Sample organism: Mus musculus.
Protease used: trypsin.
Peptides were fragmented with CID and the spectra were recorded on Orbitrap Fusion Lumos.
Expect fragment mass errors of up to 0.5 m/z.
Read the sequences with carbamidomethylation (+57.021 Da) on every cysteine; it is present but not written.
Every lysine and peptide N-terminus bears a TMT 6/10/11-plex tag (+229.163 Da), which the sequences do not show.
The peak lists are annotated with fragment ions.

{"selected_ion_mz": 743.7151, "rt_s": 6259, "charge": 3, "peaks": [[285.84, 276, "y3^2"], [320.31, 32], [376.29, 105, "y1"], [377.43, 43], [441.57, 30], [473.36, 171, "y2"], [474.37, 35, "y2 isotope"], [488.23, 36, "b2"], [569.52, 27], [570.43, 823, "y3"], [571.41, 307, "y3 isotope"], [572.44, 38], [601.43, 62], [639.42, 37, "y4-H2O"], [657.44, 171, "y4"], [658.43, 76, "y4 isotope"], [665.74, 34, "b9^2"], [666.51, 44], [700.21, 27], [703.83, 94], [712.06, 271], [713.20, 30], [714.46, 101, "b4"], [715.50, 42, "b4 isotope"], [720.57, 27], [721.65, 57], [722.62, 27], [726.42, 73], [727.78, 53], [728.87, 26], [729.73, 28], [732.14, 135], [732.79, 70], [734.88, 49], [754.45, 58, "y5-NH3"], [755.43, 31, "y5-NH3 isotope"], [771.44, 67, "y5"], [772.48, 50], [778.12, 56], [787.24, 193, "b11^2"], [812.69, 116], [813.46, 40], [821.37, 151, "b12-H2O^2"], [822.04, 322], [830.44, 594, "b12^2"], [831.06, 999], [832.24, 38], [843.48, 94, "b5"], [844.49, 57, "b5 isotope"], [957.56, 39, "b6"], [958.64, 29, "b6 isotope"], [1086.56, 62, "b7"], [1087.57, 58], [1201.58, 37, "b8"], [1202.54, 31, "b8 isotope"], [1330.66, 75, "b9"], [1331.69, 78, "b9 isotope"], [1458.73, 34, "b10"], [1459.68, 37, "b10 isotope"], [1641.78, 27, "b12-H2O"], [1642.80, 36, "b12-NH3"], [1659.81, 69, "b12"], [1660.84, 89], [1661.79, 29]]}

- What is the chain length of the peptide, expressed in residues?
  Peptide length = 15 residues.

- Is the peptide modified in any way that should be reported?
  None to report.

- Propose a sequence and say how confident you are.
  - EELLENEDEQNSPPK [secure]